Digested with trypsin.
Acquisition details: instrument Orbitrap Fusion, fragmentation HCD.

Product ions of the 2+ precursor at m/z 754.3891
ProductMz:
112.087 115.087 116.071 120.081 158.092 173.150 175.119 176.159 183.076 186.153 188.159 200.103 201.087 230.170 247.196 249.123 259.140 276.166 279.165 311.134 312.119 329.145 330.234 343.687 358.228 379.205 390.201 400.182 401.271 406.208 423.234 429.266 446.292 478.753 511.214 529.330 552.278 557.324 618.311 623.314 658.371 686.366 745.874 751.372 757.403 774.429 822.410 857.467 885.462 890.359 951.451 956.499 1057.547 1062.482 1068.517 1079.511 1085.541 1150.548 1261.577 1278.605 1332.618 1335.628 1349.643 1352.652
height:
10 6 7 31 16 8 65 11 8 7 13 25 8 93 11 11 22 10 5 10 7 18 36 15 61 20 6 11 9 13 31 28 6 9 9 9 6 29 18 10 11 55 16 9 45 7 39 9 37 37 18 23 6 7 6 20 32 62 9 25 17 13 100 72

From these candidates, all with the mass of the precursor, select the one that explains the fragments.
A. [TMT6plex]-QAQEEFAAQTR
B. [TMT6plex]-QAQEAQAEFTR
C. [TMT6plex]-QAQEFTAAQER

B, sequence [TMT6plex]-QAQEAQAEFTR. b and y ions that find a matching peak: 10 for A, 18 for B and 9 for C.

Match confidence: very high
Assignments: 112.087: immonium R-NH3, 120.081: immonium F, 158.092: y1-NH3, 175.119: y1, 183.076: int. EA-H2O, 200.103: int. AQ, 201.087: int. EA, 230.170: intact tag, 249.123: int. FT, 259.140: y2-NH3, 276.166: y2, 311.134: int. AQE-H2O, 329.145: int. AQE, 330.234: a1, 358.228: b1, 400.182: int. AQEA, 401.271: a2, 406.208: y3-NH3, 423.234: y3, 429.266: b2, 529.330: a3, 552.278: y4, 557.324: b3, 623.314: y5, 658.371: a4, 686.366: b4, 745.874: parent-NH3²⁺, 751.372: y6, 757.403: b5, 822.410: y7, 857.467: a6, 885.462: b6, 951.451: y8, 956.499: b7, 1057.547: a8, 1062.482: y9-NH3, 1068.517: b8-NH3, 1079.511: y9, 1085.541: b8, 1150.548: y10